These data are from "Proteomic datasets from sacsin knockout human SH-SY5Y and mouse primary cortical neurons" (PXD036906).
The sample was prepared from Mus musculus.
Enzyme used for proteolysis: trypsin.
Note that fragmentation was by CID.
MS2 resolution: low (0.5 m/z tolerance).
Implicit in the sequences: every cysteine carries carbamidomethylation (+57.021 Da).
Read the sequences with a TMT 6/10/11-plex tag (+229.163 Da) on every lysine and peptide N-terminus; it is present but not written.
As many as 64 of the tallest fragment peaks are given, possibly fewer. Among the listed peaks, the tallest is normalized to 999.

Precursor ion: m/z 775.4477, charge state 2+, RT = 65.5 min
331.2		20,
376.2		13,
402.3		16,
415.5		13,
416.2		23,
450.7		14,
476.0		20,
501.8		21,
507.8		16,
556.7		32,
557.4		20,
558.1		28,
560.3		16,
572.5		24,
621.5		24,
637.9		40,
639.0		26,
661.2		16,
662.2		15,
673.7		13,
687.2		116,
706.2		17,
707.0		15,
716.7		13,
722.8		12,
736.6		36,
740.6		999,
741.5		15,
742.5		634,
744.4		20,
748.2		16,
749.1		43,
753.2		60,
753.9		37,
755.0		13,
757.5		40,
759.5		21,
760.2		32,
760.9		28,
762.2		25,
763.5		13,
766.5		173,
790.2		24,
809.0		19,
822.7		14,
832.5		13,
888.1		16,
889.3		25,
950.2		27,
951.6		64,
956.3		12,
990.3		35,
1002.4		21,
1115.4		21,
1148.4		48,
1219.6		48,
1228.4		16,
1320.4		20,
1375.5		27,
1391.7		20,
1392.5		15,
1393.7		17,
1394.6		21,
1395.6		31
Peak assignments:
- y(6), 790.2
- y(7), 889.3
- y(8), 990.3
- y(10), 1148.4
- y(11), 1219.6
- b(6), 760.2
- b(8), 1002.4
- b(9), 1115.4
- b(11), 1375.5
- p-H2O 2+, 766.5
Plausible peptides:
* TAGTTVQNILFR [99%]
Chemical formula: C66[13C]4H117N18[15N]O20
Mass error: -1.2 ppm
Backbone bonds with an ion: 8 of 11
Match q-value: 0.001
Protein match: Galactose-3-O-sulfotransferase 3 (Gal3st3, P61315)